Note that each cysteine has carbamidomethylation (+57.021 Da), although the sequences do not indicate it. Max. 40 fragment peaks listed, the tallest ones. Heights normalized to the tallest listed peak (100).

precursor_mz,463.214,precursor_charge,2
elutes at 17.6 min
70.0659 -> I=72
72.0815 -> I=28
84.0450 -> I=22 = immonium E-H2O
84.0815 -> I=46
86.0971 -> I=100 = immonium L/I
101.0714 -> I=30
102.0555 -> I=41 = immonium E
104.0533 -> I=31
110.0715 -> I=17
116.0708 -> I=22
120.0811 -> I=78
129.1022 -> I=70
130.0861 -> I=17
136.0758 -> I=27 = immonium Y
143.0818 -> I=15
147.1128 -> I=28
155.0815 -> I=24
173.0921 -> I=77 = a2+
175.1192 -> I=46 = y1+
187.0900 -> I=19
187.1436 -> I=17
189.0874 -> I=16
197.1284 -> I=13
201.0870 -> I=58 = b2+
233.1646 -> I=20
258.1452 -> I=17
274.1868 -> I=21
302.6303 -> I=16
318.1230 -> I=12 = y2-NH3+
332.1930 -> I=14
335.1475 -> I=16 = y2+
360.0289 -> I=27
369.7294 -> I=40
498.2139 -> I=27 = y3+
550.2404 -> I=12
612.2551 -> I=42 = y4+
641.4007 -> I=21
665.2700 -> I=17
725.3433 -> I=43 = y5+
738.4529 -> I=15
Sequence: AELNYCR - 99%
Mods: only the fixed ones
Molecular formula: C38H60N12O13S
Calculated mass: 924.4124 Da
Organism: Echinococcus multilocularis
Observed mass: 924.413 Da

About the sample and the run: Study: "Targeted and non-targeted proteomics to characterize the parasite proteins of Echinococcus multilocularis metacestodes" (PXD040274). Species of origin: Echinococcus multilocularis. The study characterises the proteome of in vitro grown Echinococcus multilocularis metacestodes, comparing vesicle tissue, vesicle fluid and conditioned culture medium, plus vesicle fluid from infected mice, and uses targeted proteomics to follow uptake of HA-tagged antigen B subunits. Sample details: material: metacestode vesicle tissue; method: nanoLC C18, Q Exactive, data-dependent label-free. The protein sample was treated with trypsin for digestion. The fragments were produced by HCD.